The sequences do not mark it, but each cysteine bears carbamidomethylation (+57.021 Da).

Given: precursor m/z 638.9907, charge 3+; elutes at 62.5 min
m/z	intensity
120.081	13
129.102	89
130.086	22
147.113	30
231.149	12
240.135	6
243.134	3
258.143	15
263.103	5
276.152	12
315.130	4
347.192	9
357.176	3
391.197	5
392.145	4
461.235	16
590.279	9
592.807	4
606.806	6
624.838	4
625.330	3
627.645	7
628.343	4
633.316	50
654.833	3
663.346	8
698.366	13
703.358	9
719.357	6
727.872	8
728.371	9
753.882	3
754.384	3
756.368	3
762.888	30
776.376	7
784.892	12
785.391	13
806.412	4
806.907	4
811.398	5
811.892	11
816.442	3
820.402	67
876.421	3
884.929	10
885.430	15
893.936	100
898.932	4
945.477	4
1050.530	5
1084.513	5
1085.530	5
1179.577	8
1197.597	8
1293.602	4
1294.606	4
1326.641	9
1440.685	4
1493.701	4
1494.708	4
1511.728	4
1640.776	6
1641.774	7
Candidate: KFDEFFRELLENAEK, probability 0.99
PTMs: none
Elemental formula: C88H131N21O27
Monoisotopic mass: 1913.9523 Da
Share of listed intensity explained: 84%
Bond coverage: 12 of 14
Protein match: Glypican-6 (GPC6, Q9Y625)
Protein positions: 104-118
Species: Homo sapiens
Neutral mass: 1913.950 Da
Residues the ladder does not order: F2-D3, F6-R7
Annotation: y14^2+ (893.936), y1-18 (129.102), b13^2+ (820.402), precursor-17^3+ (633.316), y1 (147.113), y12^2+ (762.888), y1-17 (130.086), y4 (461.235), y2-18 (258.143), y14-17^2+ (885.430), y11^2+ (698.366), b12^2+ 13C (785.391), imm F (120.081), b12^2+ (784.892), y2 (276.152), b13-17^2+ (811.892), b14^2+ (884.929), b11^2+ 13C (728.371), y3 (347.192), y5 (590.279), y6 (703.358), b11^2+ (727.872), b10^2+ (663.346), b12-17^2+ (776.376), b11-17^2+ (719.357), b9^2+ (606.806), b3 (391.197), b13-18^2+ (811.398), FD internal (263.103), FDE internal (392.145), ENA internal (315.130), y8 (945.477), y10^2+ (624.838), y12-17^2+ (754.384), b10-17^2+ (654.833), b14-17^2+ (876.421), EL internal (243.134), y7 (816.442), y12-18^2+ (753.882), LEN internal (357.176)

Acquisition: Sample source (organism): Homo sapiens. The proteins underwent trypsin digestion. The data were collected using HCD fragmentation.